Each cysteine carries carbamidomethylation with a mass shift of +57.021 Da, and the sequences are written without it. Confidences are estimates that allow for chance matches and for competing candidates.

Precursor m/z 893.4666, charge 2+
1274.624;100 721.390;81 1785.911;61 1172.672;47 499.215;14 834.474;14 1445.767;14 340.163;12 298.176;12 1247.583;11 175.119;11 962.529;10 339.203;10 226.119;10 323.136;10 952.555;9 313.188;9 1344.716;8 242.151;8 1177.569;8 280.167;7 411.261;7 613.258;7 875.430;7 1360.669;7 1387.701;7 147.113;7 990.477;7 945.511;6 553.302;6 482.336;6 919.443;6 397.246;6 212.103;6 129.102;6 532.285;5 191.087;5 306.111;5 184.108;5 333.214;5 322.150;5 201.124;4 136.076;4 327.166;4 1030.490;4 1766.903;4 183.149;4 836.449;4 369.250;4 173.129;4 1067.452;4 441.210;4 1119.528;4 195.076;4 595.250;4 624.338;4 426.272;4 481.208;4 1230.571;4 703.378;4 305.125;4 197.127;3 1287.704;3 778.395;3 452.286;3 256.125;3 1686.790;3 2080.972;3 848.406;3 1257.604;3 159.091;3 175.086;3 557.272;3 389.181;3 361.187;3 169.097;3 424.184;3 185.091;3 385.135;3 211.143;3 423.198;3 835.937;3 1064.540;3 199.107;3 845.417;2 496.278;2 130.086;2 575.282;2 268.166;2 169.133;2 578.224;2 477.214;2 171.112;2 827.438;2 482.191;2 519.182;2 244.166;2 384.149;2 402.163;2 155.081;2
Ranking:
* NPQTGDPIQIPAGYSVK with an M+1 precursor	90%
Modified residues: none
Ion assignments:
y1-H2O 129.102
y1-NH3 130.086
Imm-Y 136.076
y1 147.113
a2 184.108
b2-NH3 195.076
b2 212.103
internal PAG 226.119
b3-H2O 322.150
b3-NH3 323.136
internal PQT 327.166
y3 333.214
internal PIQ 339.203
b3 340.163
internal PAGY 389.181
internal QTGD 402.163
b4-H2O 423.198
b4-NH3 424.184
b4 441.210
internal PIQI 452.286
b5-NH3 481.208
y4 496.278
internal PQTGD 499.215
y5 553.302
internal PAGYSV 575.282
b6-H2O 595.250
b6 613.258
y6 624.338
y7-H2O 703.378
y7 721.390
y16-NH3 2+ 827.438
y8 834.474
y16 2+ 835.937
y9-NH3 945.511
y9 962.529
b10 1064.540
y11 1172.672
y12 1287.704
y13 1344.716
y14 1445.767

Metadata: The sample material stems from Streptomyces rimosus subsp. rimosus. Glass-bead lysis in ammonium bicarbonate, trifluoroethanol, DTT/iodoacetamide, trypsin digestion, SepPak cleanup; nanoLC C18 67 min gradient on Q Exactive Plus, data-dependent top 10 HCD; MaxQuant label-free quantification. Sample conditions: material: cells. Cleaved with trypsin. Charge deconvolution was applied to those fragments whose charge was readable.